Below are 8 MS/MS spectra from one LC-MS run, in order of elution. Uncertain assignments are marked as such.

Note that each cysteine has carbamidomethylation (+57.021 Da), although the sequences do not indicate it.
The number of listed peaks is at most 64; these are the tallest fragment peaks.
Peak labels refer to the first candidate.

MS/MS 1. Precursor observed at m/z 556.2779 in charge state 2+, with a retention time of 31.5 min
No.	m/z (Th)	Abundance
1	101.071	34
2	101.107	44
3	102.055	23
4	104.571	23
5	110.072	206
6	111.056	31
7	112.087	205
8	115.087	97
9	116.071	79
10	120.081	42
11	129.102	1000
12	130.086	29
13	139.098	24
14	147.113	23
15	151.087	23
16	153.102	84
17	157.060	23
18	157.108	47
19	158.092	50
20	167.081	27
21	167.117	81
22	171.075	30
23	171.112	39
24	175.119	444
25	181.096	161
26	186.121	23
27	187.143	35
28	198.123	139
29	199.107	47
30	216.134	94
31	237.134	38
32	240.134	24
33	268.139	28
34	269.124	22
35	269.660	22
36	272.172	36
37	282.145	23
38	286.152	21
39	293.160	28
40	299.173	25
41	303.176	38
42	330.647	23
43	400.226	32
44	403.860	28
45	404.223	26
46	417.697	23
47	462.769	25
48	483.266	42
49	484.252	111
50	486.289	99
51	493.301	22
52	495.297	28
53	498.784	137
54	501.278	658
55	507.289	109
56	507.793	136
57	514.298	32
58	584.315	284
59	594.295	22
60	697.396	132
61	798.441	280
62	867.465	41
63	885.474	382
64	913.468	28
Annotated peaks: 175.119: y1 +R; 303.176: y2 +Q; 404.223: y3 +T; 501.278: y4 +P; 216.134: b2 +KS; 157.108: y1-H2O; 158.092: y1-NH3; 286.152: y2-NH3; 483.266: y4-H2O; 484.252: y4-NH3; 584.315: y5-H3PO4; 697.396: y6-H3PO4; 798.441: y7-H3PO4; 885.474: y8-H3PO4; 198.123: b2-H2O; 199.107: b2-NH3; 299.173: b3-H2O; 101.107: a1; 507.289: parent-H3PO4 2+; 101.071: imm. Q; 112.087: imm. R-NH3; 507.793: parent-H3PO4 2+ isotope
Putative peptide: KSTLT[Phospho]PTQR
Certainty: 99%
Formula: C43H79N14O18P
Protein match: Nuclear receptor corepressor 1 (NCOR1, O75376)
Measured neutral mass: 1110.541 Da

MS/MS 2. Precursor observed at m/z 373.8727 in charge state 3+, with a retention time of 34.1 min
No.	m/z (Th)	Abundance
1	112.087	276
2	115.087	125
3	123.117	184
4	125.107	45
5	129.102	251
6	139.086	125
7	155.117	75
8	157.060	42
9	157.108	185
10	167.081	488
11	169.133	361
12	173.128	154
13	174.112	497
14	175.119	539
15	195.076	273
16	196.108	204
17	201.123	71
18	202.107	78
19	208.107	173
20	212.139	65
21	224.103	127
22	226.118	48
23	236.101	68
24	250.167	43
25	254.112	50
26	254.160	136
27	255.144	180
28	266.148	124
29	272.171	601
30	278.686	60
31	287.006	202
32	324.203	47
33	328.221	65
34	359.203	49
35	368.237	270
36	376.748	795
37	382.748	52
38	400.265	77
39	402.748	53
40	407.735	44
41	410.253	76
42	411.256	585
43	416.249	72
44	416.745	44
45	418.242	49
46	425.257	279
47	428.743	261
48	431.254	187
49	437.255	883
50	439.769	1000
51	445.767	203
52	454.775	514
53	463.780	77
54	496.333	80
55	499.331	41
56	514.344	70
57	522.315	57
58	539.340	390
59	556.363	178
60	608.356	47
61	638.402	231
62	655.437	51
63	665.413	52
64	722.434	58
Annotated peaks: 175.119: y1 +R; 272.171: y2 +P; 556.363: y4 +KR; 278.686: y4 2+; 655.437: y5 +V; 328.221: y5 2+; 376.748: y6 2+ +P; 201.123: b2 +LS; 157.108: y1-H2O; 254.160: y2-H2O; 255.144: y2-NH3; 539.340: y4-NH3; 638.402: y5-NH3; 368.237: y6-NH3 2+; 411.256: y7-H3PO4 2+; 454.775: y8-H3PO4 2+; 173.128: a2; 112.087: imm. R-NH3
Putative peptide: LSS[Phospho]PVKRPR
Certainty: 98%
Formula: C45H83N16O15P
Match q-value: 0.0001
Protein match: DNA (cytosine-5)-methyltransferase 1 (DNMT1, P26358)
Measured neutral mass: 1118.596 Da

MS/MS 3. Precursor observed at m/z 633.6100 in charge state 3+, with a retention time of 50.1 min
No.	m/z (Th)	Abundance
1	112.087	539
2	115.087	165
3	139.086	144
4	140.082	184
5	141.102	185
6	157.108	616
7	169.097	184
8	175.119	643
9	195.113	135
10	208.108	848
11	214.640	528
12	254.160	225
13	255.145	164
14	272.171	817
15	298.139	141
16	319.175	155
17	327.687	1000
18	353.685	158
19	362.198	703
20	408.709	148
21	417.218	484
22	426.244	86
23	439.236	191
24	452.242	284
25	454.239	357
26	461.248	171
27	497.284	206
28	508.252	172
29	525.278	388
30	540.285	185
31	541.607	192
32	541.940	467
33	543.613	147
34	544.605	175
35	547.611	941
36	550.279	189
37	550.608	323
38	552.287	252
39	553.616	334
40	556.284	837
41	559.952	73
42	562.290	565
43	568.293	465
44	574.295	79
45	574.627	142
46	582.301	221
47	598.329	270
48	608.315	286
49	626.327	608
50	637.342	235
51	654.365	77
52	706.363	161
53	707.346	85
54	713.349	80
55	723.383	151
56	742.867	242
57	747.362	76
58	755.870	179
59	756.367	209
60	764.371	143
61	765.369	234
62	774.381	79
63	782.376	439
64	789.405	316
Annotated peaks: 175.119: y1 +R; 272.171: y2 +P; 214.640: y3 2+ +R; 654.365: y5 +PE; 327.687: y5 2+; 254.160: b2 +RP; 454.239: b4 +AE; 525.278: b5 +A; 626.327: b6 +T; 713.349: b7 +S; 157.108: y1-H2O; 255.145: y2-NH3; 540.285: y4-NH3; 637.342: y5-NH3; 319.175: y5-NH3 2+; 723.383: y6-H3PO4; 362.198: y6-H3PO4 2+; 461.248: y8-H3PO4 2+; 508.252: b5-NH3; 608.315: b6-H2O; 782.376: b8-H3PO4; 426.244: a4; 497.284: a5; 598.329: a6; 298.139: int PAE; 112.087: imm. R-NH3
Putative peptide: RPAEATSS[Phospho]PTS[Phospho]PERPR
Certainty: 90%
Formula: C71H121N25O32P2
Protein match: Multiple myeloma tumor-associated protein 2 (MMTAG2, Q9BU76)
Measured neutral mass: 1897.808 Da

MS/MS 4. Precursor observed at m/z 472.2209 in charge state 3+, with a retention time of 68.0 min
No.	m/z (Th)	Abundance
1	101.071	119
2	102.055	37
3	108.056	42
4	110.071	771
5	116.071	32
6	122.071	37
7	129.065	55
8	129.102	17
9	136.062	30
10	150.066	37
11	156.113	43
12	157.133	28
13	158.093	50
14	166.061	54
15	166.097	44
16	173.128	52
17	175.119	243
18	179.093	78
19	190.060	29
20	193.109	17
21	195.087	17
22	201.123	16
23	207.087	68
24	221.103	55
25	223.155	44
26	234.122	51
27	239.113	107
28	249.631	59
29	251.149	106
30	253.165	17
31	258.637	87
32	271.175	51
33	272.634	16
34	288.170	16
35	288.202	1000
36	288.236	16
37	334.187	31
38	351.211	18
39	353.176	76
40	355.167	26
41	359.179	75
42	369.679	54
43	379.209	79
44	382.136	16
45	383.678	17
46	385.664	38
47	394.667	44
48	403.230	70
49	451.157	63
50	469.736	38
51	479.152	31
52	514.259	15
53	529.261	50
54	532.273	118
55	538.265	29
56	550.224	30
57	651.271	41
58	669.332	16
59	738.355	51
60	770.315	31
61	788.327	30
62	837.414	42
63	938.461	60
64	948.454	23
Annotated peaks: 175.119: y1 +R; 288.202: y2 +I; 403.230: y3 +D; 532.273: y4 +E; 669.332: y5 +H; 129.065: b2 +GA; 379.209: b4 +LH; 158.093: y1-NH3; 271.175: y2-NH3; 514.259: y4-H2O; 738.355: y6-H3PO4; 369.679: y6-H3PO4 2+; 837.414: y7-H3PO4; 938.461: y8-H3PO4; 469.736: y8-H3PO4 2+; 538.265: y9-H3PO4 2+; 101.071: a2; 351.211: a4; 173.128: int TV-CO; 201.123: int TV; 221.103: int HT-H2O; 223.155: int LH-CO; 239.113: int HT; 251.149: int LH; 382.136: int HED; 102.055: imm. E; 110.071: imm. H
Putative peptide: GALHTVS[Phospho]HEDIR
Certainty: 99%
Formula: C56H92N19O22P
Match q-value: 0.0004
Protein match: Liprin-alpha-1 (PPFIA1, Q13136)
Measured neutral mass: 1413.641 Da

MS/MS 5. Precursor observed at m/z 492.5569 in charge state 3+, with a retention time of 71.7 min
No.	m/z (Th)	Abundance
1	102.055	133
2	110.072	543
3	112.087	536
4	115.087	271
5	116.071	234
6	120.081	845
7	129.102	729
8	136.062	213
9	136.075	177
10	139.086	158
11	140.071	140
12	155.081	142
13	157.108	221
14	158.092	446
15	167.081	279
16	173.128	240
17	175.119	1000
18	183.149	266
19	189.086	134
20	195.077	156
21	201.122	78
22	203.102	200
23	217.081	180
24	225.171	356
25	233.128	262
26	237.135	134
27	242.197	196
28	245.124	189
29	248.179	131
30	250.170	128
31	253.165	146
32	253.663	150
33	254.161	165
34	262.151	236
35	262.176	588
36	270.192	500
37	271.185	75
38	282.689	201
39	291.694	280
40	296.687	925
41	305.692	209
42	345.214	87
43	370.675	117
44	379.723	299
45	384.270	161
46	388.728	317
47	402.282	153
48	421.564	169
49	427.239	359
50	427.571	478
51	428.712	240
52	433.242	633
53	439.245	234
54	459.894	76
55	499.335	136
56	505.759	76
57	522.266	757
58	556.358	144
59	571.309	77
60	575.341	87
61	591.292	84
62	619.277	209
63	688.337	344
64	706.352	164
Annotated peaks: 175.119: y1 +R; 262.151: y2 +S; 522.266: y4 +PY; 270.192: b2 +RL; 262.176: b4 2+ +PR; 157.108: y1-H2O; 158.092: y1-NH3; 245.124: y2-NH3; 591.292: y5-H3PO4; 688.337: y6-H3PO4; 253.165: b2-NH3; 253.663: b4-NH3 2+; 296.687: b5-H3PO4 2+; 345.214: b6-H3PO4 2+; 428.712: b7-H3PO4 2+; 242.197: a2; 459.894: parent-H3PO4 3+; 112.087: imm. R-NH3; 136.075: imm. Y
Putative peptide: RLPRS[Phospho]PS[Phospho]PYSR
Certainty: 99%
Formula: C57H96N20O22P2
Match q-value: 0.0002
Protein match: Cyclin-dependent kinase 13 (CDK13, Q14004)
Measured neutral mass: 1474.649 Da

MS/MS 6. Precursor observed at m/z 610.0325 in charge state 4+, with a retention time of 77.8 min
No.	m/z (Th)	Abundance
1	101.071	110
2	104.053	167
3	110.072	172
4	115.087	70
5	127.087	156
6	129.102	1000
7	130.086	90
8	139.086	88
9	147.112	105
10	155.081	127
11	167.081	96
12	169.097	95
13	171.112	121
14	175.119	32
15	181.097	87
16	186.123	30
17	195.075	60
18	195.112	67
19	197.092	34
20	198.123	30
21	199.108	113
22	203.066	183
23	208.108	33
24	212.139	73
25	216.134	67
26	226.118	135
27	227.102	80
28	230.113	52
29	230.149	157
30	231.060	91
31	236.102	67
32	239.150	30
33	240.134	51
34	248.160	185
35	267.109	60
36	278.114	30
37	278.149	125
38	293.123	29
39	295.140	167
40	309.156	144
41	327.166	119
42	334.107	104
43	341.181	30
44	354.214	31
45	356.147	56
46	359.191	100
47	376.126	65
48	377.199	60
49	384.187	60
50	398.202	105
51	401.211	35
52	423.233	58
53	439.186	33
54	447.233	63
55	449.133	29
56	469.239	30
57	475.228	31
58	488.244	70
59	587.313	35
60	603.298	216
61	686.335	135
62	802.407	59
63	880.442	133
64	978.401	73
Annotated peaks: 147.112: y1 +K; 248.160: y2 +T; 377.199: y3 +E; 603.298: y5 +PE; 978.401: y8 +PPT[Phospho]; 230.149: b2 +TK; 129.102: y1-H2O; 130.086: y1-NH3; 359.191: y3-H2O; 488.244: y4-H2O; 686.335: y6-H3PO4; 880.442: y8-H3PO4; 212.139: b2-H2O; 341.181: b7-NH3 2+; 226.118: int AGP; 309.156: int PTQ-H2O; 327.166: int PTQ; 354.214: int PQK; 376.126: int PPT[Phospho]; 398.202: int PTQA; 469.239: int PTQAA; 101.071: imm. Q
Putative peptide: TKPTQAAGPSS[Phospho]PQKPPT[Phospho]PEETK
Certainty: 60%
Alternative assignments: TKPTQAAGPS[Phospho]SPQKPPT[Phospho]PEETK (20%); TKPT[Phospho]QAAGPSSPQKPPT[Phospho]PEETK (5%)
Protein match: DNA repair protein XRCC1 (XRCC1, P18887)
Measured neutral mass: 2436.101 Da

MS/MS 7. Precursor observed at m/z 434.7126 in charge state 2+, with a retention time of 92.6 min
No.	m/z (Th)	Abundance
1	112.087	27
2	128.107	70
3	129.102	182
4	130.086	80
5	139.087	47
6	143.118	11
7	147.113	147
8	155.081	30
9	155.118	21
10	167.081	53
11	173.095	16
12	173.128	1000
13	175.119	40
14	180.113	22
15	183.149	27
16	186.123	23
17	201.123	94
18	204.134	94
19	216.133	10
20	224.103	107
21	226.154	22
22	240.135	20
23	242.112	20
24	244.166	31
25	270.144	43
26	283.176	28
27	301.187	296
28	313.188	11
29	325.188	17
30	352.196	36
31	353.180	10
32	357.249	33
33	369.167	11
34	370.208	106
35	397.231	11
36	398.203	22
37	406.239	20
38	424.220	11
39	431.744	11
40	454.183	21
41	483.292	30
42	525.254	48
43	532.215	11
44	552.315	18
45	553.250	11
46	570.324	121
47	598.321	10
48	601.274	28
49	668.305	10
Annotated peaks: 147.113: y1 +K; 204.134: y2 +G; 301.187: y3 +P; 668.305: y6 +SLS[Phospho]; 201.123: b2 +SL; 129.102: y1-H2O; 130.086: y1-NH3; 186.123: y2-H2O; 283.176: y3-H2O; 370.208: y4-H3PO4; 483.292: y5-H3PO4; 570.324: y6-H3PO4; 270.144: b3-H2O; 173.128: a2; 155.081: int PG
Putative peptide: SLSLS[Phospho]PGK
Certainty: 90%
Alternative assignments: SLS[Phospho]LSPGK (10%)
Formula: C34H62N9O15P
Protein match: Immunoglobulin gamma-1 heavy chain (P0DOX5)
Measured neutral mass: 867.411 Da

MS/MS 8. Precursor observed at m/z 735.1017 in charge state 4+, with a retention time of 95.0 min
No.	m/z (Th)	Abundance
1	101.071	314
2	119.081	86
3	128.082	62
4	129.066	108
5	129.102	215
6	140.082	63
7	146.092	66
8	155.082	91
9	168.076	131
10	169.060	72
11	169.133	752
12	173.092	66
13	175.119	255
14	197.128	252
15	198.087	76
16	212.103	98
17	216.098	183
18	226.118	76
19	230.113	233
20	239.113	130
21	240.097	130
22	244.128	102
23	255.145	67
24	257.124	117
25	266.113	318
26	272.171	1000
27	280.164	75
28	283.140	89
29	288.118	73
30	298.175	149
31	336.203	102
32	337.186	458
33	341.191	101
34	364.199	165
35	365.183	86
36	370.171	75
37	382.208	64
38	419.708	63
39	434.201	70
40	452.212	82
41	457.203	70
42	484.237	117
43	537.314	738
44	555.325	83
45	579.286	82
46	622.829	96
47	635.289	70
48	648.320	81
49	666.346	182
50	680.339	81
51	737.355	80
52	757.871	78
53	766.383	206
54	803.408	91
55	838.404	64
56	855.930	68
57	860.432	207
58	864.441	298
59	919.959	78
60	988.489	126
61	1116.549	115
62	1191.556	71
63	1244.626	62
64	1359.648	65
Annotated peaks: 175.119: y1 +R; 272.171: y2 +P; 635.289: y5 +PVS[Phospho]; 283.140: b3 +QGP; 382.208: b4 +V; 341.191: y3-H3PO4; 537.314: y5-H3PO4; 803.408: y7-H3PO4; 860.432: y8-H3PO4; 988.489: y9-H3PO4; 1116.549: y10-H3PO4; 622.829: y11-H3PO4 2+; 680.339: y12-H3PO4 2+; 766.383: y14-H3PO4 2+; 864.441: y16-H3PO4 2+; 168.076: b2-H2O; 169.060: b2-NH3; 266.113: b3-NH3; 364.199: b4-H2O; 365.183: b4-NH3; 452.212: b5-NH3; 579.286: b6-H2O; 737.355: b8-H2O; 838.404: b9-H2O; 101.071: a1; 255.145: a3; 155.082: int GP; 169.133: int PV-CO; 173.092: int AT; 197.128: int PV; 198.087: int SQ-H2O; 212.103: int TQ-H2O; 216.098: int SQ; 226.118: int QP; 230.113: int TQ; 244.128: int DK; 257.124: int QQ; 280.164: int PVT-H2O; 288.118: int TAD; 298.175: int PVT; 484.237: int PVTAD
Putative peptide: QGPVSQSATQQPVTADKQQGHEPVS[Phospho]PR
Certainty: 99%
Formula: C119H194N39O46P
Protein match: WW domain-containing adapter protein with coiled-coil (WAC, Q9BTA9)
Measured neutral mass: 2936.378 Da

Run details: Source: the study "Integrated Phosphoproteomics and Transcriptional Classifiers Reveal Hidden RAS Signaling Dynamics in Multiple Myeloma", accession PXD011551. The sample was sourced from Homo sapiens. Cells lysed in guanidine HCl, trypsin digested, desalted on C18, phosphopeptides enriched by Fe3+-IMAC; nanoLC 3.5 h gradient on C18, Q Exactive Plus, data-dependent HCD, label-free. Sample details: health: multiple myeloma; strain: MM.1S; extract: phosphopeptide enrichment (Fe3+-IMAC). The protein sample was treated with trypsin for digestion. Instrument used: Q Exactive Plus. Fragmentation used: HCD.